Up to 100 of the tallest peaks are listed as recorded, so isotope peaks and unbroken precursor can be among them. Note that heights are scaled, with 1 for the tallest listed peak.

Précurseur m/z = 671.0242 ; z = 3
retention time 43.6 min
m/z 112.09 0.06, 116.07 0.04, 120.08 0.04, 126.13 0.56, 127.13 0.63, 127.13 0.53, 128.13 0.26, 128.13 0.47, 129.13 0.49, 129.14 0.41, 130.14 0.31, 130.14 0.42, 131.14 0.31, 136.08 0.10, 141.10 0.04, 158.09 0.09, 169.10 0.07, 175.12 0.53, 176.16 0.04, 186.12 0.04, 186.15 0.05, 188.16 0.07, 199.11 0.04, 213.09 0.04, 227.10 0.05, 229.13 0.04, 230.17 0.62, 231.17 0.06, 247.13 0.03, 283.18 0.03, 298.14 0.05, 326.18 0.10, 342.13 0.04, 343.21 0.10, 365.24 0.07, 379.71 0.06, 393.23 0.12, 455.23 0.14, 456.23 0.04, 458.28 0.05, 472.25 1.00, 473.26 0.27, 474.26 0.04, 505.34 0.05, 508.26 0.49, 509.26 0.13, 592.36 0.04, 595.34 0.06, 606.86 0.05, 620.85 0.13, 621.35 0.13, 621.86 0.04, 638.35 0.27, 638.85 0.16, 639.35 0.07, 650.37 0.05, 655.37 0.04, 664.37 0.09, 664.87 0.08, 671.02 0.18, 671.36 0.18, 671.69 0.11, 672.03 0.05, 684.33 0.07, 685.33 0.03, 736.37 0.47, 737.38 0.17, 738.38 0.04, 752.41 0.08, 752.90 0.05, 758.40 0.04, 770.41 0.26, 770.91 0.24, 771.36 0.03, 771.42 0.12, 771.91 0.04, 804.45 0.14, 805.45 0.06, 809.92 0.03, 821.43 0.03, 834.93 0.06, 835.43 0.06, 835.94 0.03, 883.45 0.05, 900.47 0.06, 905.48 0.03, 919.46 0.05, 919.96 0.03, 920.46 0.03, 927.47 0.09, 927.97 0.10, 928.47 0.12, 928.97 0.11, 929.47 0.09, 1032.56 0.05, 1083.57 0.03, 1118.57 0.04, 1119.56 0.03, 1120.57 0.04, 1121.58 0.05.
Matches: unknown
Observed mass: 2010.051 Da

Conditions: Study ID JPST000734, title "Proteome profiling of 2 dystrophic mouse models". organism=Mus musculus. The sample: strain: C57BL/6 background; material: tibialis anterior muscle; health: mixed: healthy and Duchenne muscular dystrophy models; multiplexed genotypes: wild type, mdx, mdx52 (3 mice each); fraction: IEF fraction 36. enzyme=trypsin. The fragmentation method was HCD, and the measurements were made on Q Exactive.